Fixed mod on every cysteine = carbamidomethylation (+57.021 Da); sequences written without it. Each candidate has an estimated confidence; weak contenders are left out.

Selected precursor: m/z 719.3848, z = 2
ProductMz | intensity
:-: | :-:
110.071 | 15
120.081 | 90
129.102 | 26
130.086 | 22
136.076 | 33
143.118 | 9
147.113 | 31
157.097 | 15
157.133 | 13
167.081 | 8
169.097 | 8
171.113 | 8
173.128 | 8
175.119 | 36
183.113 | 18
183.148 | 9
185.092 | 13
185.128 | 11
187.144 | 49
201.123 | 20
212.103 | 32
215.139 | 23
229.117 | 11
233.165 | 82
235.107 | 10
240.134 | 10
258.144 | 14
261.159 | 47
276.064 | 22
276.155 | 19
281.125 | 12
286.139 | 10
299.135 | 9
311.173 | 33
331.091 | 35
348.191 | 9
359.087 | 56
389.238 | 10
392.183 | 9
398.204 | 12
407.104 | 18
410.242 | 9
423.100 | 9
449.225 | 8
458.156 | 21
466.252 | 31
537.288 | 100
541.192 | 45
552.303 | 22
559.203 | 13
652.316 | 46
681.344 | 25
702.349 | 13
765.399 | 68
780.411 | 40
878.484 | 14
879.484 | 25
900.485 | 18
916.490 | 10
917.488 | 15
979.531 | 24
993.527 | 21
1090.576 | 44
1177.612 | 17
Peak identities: 147.113 [y1]; 276.155 [y2]; 389.238 [y3]; 552.303 [y4]; 681.344 [y5]; 780.411 [y6]; 879.484 [y7]; 993.527 [y8]; 1090.576 [y9]; 1177.612 [y10]; 261.159 [b2]; 348.191 [b3]; 129.102 [y1-H2O]; 130.086 [y1-NH3]; 258.144 [y2-H2O]; 233.165 [a2]; 157.097 [internal SP-CO]; 167.081 [internal SP-H2O]; 185.092 [internal SP]; 201.123 [internal VE-CO]; 212.103 [internal PN]; 229.117 [internal VE]; 235.107 [internal FS]; 281.125 [internal SPN-H2O]; 299.135 [internal SPN]; 311.173 [internal PNV]; 392.183 [internal VEY]; 398.204 [internal SPNV]; 410.242 [internal PNVV]; 702.349 [internal PNVVEY]; 120.081 [F immonium]; 136.076 [Y immonium]
First choice: LFSPNVVEYIEK
Confidence in the match: 99%
Competing matches: -
Modified residues: none | Molecular formula: C68H104N14O20 | Calculated monoisotopic mass: 1436.7551 Da | Matched intensity: 50% | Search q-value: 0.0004 | Observed mass: 1436.755 Da

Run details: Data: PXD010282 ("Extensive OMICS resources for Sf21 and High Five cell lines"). Species listed for the study: Spodoptera frugiperda and Trichoplusia ni. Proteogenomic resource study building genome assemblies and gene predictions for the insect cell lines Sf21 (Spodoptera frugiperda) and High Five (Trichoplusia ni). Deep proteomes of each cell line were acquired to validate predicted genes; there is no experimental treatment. Sample details: strain: Sf21; material: cells; extract: tryptic peptides, high pH reversed-phase prefractionated; method: MaxQuant Andromeda peak list, HCD FTMS. Proteolytic enzyme: trypsin. Processing: isotope clusters collapsed and converted to charge 1; other peaks left as measured.